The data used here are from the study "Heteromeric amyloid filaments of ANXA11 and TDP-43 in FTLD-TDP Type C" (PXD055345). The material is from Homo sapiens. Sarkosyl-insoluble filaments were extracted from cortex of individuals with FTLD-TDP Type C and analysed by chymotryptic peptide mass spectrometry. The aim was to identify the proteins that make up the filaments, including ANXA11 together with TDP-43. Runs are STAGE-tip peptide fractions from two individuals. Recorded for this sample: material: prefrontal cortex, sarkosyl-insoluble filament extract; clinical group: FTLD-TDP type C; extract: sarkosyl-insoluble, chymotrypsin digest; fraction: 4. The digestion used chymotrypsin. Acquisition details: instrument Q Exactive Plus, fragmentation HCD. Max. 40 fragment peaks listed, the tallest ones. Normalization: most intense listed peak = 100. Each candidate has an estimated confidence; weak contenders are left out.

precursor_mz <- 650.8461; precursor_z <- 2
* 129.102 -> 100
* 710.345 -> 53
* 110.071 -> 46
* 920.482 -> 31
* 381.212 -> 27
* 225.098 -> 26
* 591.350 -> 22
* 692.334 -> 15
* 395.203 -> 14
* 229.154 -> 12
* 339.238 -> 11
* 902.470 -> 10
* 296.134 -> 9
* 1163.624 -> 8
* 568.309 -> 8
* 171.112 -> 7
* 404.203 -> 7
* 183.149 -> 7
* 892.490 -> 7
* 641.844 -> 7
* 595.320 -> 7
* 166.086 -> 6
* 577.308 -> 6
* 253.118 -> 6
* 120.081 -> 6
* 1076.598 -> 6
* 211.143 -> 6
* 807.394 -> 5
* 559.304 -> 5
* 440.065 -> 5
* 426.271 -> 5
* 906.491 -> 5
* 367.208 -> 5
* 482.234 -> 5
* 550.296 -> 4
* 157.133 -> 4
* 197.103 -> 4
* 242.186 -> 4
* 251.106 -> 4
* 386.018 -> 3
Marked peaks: y1 (166.086), y2 (253.118), y3 (381.212), y5 (591.350), y8 (906.491), y10 (1076.598), y11 (1163.624), b2 (225.098), b3 (296.134), b4 (395.203), b5 (482.234), b6 (595.320), b7 (710.345), b8 (807.394), b8++ (404.203), b9 (920.482), b11++ (568.309), b6-H2O (577.308), b7-H2O (692.334), b9-H2O (902.470), b11-H2O++ (559.304), a2 (197.103), a4 (367.208), a9 (892.490), prec-H2O++ (641.844), internal AV (171.112), internal PI-CO (183.149), internal PI (211.143), internal IK (242.186), internal PIK (339.238), internal PIKS (426.271), H immonium (110.071), F immonium (120.081)
Suggested sequence: HSAVSLDPIKSF
Est. probability: 0.99
Modified residues: none
Formula: C59H93N15O18
Calculated monoisotopic mass: 1299.6823 Da
Mass error: -3.6 ppm
Explained intensity: 75%
From protein: Serine-threonine kinase receptor-associated protein (STRAP, Q9Y3F4)
Location: 209-220
Observed mass: 1299.678 Da
Order taken from the database: none